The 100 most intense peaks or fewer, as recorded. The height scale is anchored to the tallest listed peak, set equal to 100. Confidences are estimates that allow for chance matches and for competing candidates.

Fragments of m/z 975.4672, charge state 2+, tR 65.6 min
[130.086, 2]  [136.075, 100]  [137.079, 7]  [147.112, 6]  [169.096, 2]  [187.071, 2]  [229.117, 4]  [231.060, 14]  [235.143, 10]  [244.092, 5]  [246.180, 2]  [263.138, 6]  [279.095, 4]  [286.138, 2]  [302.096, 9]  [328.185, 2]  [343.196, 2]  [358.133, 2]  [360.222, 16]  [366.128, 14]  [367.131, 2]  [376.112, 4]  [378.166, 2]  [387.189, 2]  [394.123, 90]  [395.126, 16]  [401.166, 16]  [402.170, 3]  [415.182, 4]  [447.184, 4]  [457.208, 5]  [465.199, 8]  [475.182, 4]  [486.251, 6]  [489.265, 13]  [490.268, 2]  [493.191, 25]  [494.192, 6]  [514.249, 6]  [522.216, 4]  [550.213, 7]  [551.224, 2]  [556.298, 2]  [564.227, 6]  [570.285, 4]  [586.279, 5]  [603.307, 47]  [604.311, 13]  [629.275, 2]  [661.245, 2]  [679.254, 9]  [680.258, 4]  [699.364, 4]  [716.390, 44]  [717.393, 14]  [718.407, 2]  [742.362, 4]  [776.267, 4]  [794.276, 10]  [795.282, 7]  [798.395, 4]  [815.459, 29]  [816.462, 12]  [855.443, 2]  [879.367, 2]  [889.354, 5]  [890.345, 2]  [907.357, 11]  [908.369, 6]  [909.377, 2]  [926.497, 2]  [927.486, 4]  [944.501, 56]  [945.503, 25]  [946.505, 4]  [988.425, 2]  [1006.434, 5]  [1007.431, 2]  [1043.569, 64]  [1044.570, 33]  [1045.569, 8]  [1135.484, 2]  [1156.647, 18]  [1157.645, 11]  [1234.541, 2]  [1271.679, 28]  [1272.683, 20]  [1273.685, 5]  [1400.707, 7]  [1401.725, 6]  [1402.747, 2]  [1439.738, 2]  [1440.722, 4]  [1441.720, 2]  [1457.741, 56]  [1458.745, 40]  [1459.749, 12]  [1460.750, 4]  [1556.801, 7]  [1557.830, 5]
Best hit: DDYVGEDIVEVINENVK (confident)
Calculated mass: 1948.9266 Da | Intensity explained: 92% | Cleavages seen: 15 of 16 | Protein match: Interleukin-1 receptor type 1 (IL1R1, P14778) | Taxon: Homo sapiens | Measured neutral mass: 1948.920 Da | Order not shown by the fragments: none
Matched peaks: 136.075 imm Y, 394.123 b3, 1043.569 y9, 1457.741 y13, 944.501 y8, 603.307 y5, 716.390 y6, 1458.745 y13 isotope, 1044.570 y9 isotope, 815.459 y7, 1271.679 y11, 493.191 b4, 945.503 y8 isotope, 1272.683 y11 isotope, 1156.647 y10, 360.222 y3, 395.126 b3 isotope, 401.166 internal VGED, 231.060 b2, 717.393 y6 isotope, 366.128 a3, 489.265 y4, 604.311 y5 isotope, 816.462 y7 isotope, 1459.749 y13 2nd isotope, 1157.645 y10 isotope, 907.357 b8, 794.276 b7, 235.143 internal YV-28, 679.254 b6, 302.096 internal GED, 465.199 a4, 1045.569 y9 2nd isotope, 550.213 b5, 1556.801 y14, 137.079 imm Y isotope, 795.282 b7 isotope, 263.138 internal YV, 494.192 b4 isotope, 147.112 y1, 1273.685 y11 2nd isotope, 244.092 internal NE, 1006.434 b9, 889.354 b8-18, 586.279 y5-17, 699.364 y6-17, 776.267 b7-18, 415.182 internal GEDI, 522.216 a5, 1440.722 y13-17, 376.112 b3-18, 946.505 y8 2nd isotope, 1460.750 y13 3rd isotope, 279.095 internal DY, 229.117 internal DI, 475.182 b4-18, 680.258 b6 isotope, 402.170 internal VGED isotope, 246.180 y2, 343.196 y3-17, 358.133 internal NEN, 926.497 y8-18, 661.245 b6-18, 187.071 internal GE, 879.367 a8, 328.185 internal DIV, 378.166 internal DYV, 1135.484 b10, 1007.431 b9 isotope, 286.138 internal VGE, 367.131 a3 isotope, 1441.720 y13-17 isotope, 988.425 b9-18, 490.268 y4 isotope, 130.086 y1-17, 1439.738 y13-18, 1234.541 b11

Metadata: The biological material was derived from Homo sapiens. Proteins were digested with trypsin. Tandem mass spectra were obtained by HCD.